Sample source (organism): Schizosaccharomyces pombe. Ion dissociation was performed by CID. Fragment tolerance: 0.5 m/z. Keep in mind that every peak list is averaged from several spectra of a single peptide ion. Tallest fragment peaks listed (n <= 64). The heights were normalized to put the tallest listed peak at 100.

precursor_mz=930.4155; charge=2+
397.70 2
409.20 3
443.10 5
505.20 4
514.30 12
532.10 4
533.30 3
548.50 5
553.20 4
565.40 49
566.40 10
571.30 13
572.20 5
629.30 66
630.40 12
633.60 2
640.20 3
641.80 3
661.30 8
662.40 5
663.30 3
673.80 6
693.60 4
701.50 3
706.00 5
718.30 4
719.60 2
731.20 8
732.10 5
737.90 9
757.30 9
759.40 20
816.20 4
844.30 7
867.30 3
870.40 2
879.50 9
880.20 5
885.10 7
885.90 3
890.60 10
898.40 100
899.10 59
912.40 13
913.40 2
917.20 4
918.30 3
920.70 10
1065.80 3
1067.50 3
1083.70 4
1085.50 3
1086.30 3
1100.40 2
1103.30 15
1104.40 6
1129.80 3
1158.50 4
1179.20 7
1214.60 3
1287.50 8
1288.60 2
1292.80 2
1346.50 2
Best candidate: C[Pyro-carbamidomethyl]IEGAGC[Carbamidomethyl]GEWKPPM[Oxidation]IR
Assignment confidence: secure, 99%
Modified residues: cyclised carbamidomethylation on C1, carbamidomethylation on C7 and oxidation on M14; Explained intensity: 47%; Cleavages seen: 8 of 15; Protein: Calnexin homolog (cal1, P36581); Position in protein: 326-341; Protein's organism: Schizosaccharomyces pombe
Peaks accounted for: 443.10 -> b4, 514.30 -> b5 or y4-H2O, 553.20 -> b6-H2O, 565.40 -> y9 2+, 571.30 -> b6, 572.20 -> b6 isotope, 629.30 -> y5, 630.40 -> y5 isotope, 673.80 -> y11 2+, 731.20 -> b7, 737.90 -> y13 2+, 757.30 -> y6, 899.10 -> b9-H2O, 917.20 -> b9, 918.30 -> b9 isotope, 1103.30 -> b10, 1104.40 -> b10 isotope, 1346.50 -> y11